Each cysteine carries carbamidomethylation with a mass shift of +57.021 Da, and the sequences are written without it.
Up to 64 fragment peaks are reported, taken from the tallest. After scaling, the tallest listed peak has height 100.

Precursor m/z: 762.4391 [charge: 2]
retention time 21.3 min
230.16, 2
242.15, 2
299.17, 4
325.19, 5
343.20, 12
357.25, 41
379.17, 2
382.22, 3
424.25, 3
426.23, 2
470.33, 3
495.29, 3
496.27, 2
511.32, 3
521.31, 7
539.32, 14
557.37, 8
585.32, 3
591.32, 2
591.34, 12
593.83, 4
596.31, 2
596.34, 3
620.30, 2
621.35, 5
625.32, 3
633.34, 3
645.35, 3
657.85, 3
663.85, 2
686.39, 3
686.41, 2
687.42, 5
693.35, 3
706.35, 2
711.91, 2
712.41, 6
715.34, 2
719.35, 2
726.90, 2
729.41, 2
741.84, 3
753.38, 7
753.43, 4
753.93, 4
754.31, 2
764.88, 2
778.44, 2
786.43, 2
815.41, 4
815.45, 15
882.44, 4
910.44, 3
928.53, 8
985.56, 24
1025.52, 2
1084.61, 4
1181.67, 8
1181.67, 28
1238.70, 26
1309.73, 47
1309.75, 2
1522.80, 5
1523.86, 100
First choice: TLAGPVGLEESLPLK
Certainty: weak, 50%
Other possibilities: TLAGPVGLEESIPLK (weak, 50%)
Leucine and isoleucine cannot be told apart here.
Fragment assignments (best match):
  325.19 b4-18
  343.20 b4
  357.25 y3
  470.33 y4
  511.32 a6
  521.31 b6-18
  539.32 b6
  557.37 y5
  591.34 y11^2+
  596.34 b7
  625.32 PVGLEE internal
  686.41 y6
  711.91 y14^2+
  753.43 prec-18^2+
  753.93 prec-17^2+
  815.45 y7
  928.53 y8
  985.56 y9
  1084.61 y10
  1181.67 y11
  1238.70 y12
  1309.73 y13
  1523.86 prec

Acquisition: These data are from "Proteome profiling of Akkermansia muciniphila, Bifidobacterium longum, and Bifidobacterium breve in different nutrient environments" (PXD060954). The sample is from Akkermansia muciniphila ATCC BAA-835. Sample conditions: strain: ATCC BAA-835; treatment: monoculture; medium: BHI base medium; material: cell pellet; time: 24 h. Proteolysis: trypsin. Spectra were acquired on timsTOF Pro.